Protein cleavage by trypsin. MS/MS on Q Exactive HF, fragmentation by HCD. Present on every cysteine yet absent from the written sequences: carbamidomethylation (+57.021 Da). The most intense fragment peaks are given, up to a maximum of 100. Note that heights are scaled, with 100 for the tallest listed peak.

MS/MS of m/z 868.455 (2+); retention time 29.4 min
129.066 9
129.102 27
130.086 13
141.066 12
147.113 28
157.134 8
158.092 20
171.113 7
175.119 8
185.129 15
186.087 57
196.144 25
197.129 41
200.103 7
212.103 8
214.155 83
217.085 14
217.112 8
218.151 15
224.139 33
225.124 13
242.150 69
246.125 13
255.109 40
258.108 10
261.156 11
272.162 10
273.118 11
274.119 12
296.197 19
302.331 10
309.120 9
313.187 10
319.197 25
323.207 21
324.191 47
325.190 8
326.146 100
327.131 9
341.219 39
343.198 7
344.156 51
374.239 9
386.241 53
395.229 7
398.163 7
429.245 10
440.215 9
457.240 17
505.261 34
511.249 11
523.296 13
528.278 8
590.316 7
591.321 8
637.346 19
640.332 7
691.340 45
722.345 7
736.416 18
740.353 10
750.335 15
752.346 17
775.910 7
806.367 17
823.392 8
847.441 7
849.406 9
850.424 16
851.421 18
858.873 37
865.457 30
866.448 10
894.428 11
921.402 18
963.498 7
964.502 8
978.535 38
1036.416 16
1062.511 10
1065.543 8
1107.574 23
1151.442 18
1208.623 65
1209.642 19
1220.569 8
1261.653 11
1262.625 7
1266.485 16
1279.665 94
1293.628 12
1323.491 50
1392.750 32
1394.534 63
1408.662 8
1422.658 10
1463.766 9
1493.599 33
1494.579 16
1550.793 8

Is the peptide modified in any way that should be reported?
Nope.

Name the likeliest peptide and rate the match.
NASAIATEIEVNHPAAK, 99%

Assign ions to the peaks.
y1-H2O	129.102
y1-NH3	130.086
y1	147.113
AI-CO internal	157.134
a2	158.092
AI internal	185.129
b2	186.087
y2	218.151
b3-H2O	255.109
y3-NH3	272.162
b3	273.118
b4-H2O	326.146
b4-NH3	327.131
ASAI internal	343.198
b4	344.156
y4	386.241
a5	429.245
b5-NH3	440.215
b5	457.240
b6-NH3	511.249
y5	523.296
b6	528.278
y6	637.346
y12++	640.332
y7	736.416
b8-H2O	740.353
y15++	775.910
y8-H2O	847.441
y8	865.457
y9	978.535
y10	1107.574
y11	1208.623
y12-H2O	1261.653
y12-NH3	1262.625
y12	1279.665
y13	1392.750
y14	1463.766
y15	1550.793
Probable second peptide in the scan: QLVAGDDDDDWGETAK [z=2] - b2 242.150, y3 319.197, b3 341.219, y5 505.261, y6 691.340, y7 806.367, y9 1036.416, y10 1151.442, y12 1323.491, y13 1394.534, y14 1493.599